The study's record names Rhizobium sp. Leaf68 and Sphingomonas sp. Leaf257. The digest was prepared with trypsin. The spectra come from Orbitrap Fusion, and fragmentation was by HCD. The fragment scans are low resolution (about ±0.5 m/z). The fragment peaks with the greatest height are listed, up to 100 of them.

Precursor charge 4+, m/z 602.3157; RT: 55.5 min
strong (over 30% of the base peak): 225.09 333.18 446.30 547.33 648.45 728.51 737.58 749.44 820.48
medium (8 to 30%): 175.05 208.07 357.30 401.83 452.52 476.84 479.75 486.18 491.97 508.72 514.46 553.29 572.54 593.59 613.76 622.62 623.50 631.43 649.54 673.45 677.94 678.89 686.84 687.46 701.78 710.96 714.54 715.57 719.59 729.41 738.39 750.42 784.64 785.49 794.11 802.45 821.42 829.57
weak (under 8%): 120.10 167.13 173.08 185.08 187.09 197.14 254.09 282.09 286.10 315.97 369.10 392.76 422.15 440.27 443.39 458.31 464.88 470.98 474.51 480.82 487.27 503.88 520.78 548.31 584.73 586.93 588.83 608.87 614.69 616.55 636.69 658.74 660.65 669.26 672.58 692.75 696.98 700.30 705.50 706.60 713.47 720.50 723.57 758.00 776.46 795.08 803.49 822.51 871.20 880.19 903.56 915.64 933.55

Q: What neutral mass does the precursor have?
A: In daltons, 2405.234, from (m/z − 1.00728) × 4.

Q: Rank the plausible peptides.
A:
1. SHGSALFTRGETQTIATTTLGTR - near certain, 99%

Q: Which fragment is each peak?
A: 120.10 F immonium; 175.05 y1; 197.14 a2; 225.09 b2; 282.09 b3; 333.18 y3; 369.10 b4; 440.27 b5; 446.30 y4; 547.33 y5; 548.31 y5 M+1; 553.29 b6; 572.54 b11 2+; 648.45 y6; 649.54 y6 M+1; 677.94 b13-H2O 2+; 686.84 b13 2+; 696.98 y13 2+; 700.30 b7; 728.51 b14-H2O 2+ or y21 3+; 737.58 b14 2+; 749.44 y7; 750.42 y7 M+1; 794.11 b15 2+; 802.45 y8-H2O; 820.48 y8; 821.42 y8 M+1; 829.57 b16 2+; 933.55 y9

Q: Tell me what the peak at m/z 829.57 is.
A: The ion b16 2+ accounts for m/z 829.57: the first 16 residues (SHGSALFTRGETQTIA), charge 2+.

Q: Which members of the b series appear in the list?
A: b2, b3, b4, b5, b6, b7, b11, b13, b14, b15 and b16.

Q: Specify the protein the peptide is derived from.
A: Polyribonucleotide nucleotidyltransferase (pnp, A0A147J6L8, Sphingomonas sanguinis), residues 336 to 358.